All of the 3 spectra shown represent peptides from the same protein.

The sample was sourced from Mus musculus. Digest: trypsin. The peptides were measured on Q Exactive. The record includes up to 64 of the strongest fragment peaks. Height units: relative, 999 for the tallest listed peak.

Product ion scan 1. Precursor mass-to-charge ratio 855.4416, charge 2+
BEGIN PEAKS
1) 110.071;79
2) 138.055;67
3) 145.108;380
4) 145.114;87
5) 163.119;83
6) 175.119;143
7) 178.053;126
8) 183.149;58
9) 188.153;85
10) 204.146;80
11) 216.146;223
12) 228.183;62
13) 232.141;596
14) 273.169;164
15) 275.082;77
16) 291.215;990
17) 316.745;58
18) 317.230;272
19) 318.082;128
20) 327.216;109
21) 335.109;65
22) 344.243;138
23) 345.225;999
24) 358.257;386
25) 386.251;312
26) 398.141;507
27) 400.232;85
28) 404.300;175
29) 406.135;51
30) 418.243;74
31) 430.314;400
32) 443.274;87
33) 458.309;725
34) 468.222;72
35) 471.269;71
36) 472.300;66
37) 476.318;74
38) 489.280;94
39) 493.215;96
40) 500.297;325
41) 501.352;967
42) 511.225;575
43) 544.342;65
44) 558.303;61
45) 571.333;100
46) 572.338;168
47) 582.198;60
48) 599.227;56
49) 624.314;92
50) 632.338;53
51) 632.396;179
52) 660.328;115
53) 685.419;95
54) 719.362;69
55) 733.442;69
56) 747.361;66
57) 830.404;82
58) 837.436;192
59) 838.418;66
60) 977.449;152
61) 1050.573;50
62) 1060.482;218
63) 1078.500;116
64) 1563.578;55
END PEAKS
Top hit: (+144.10)-AGLNC(+57.02)STETMPIK(+144.10)
Match confidence: very high, 99%
Peak labels:
291.215  y1
501.352  y3
358.257  a3
145.108  whole tag
500.297  b4
386.251  b3
216.146  b1
1060.482  b9-H2O
632.396  y4
404.300  y2
273.169  b2
977.449  b8
1078.500  b9
660.328  b5
188.153  a1
830.404  b7-H2O
719.362  y11++
733.442  y5
472.300  a4
747.361  b6
1050.573  y8

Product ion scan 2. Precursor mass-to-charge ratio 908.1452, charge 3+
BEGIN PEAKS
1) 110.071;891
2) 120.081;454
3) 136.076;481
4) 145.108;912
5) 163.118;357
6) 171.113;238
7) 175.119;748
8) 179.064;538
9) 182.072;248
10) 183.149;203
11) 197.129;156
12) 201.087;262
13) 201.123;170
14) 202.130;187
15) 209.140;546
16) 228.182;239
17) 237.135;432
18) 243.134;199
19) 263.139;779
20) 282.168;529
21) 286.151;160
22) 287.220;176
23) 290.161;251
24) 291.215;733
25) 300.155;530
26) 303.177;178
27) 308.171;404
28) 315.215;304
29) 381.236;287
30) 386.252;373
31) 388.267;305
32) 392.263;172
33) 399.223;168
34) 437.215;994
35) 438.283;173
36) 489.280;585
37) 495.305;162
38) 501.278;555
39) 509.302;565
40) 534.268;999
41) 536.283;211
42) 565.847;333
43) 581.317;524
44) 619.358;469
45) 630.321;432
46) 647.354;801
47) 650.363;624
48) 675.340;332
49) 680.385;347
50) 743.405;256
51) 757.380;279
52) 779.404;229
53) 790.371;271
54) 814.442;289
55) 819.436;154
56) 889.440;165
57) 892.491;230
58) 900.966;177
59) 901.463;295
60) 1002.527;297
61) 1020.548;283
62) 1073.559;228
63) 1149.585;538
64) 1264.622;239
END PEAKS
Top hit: (+144.10)-HVAEVLEYTK(+144.10)DEQLESLFQR
Match confidence: very high, 99%
Peak labels:
145.108  whole tag
110.071  imm. H
175.119  y1
650.363  y5
489.280  internal-TK(+144.10)D
1149.585  y9
300.155  internal-VAE
282.168  b1
581.317  b4
136.076  imm. Y
120.081  imm. F
680.385  b5
901.463  y13++ isotope
381.236  b2
1020.548  y8
1264.622  y10
892.491  y7
779.404  y6
303.177  y2
900.966  y13++
399.223  internal-VAEV
286.151  y2-NH3
819.436  y12++

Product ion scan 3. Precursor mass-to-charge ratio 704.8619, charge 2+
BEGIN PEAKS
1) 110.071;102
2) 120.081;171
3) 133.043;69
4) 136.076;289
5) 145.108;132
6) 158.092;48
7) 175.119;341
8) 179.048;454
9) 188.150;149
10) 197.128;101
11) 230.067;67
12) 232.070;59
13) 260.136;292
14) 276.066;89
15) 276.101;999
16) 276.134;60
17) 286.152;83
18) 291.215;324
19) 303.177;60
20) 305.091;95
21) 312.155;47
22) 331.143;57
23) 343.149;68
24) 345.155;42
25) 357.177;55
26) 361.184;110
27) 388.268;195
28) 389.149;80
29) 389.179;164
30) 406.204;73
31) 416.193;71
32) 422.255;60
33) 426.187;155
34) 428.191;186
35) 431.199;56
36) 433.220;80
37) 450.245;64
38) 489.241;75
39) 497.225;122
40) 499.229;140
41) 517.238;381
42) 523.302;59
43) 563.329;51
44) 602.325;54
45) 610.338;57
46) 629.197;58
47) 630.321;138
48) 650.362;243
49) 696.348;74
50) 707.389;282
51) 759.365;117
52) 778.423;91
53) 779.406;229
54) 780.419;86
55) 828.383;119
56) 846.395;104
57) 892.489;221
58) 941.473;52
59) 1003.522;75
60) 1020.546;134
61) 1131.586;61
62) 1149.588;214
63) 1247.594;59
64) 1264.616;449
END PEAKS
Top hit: (+144.10)-DEQLESLFQR
Match confidence: very high, 99%
Peak labels:
517.238  b3
175.119  y1
260.136  b1
650.362  y5
779.406  y6
892.489  y7
1149.588  y9
120.081  imm. F
389.179  b2
499.229  b3-H2O
630.321  b4
1020.546  y8
145.108  whole tag
828.383  b6-H2O
759.365  b5
361.184  a2
846.395  b6
286.152  y2-NH3
433.220  y3-NH3
489.241  a3
1003.522  y8-NH3
696.348  p-NH3++
450.245  y3
1131.586  y9-H2O
303.177  y2
276.134  internal-FQ
602.325  a4
941.473  b7-H2O
563.329  y4
158.092  y1-NH3

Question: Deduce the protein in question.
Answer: Eukaryotic translation initiation factor 2 subunit 1 (Eif2s1, Q6ZWX6).

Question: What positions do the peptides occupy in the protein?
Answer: HVAEVLEYTKDEQLESLFQR (114-133), DEQLESLFQR (124-133), AGLNCSTETMPIK (214-226).

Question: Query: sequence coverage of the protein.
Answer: Out of 315 residues, 33; that is 10%.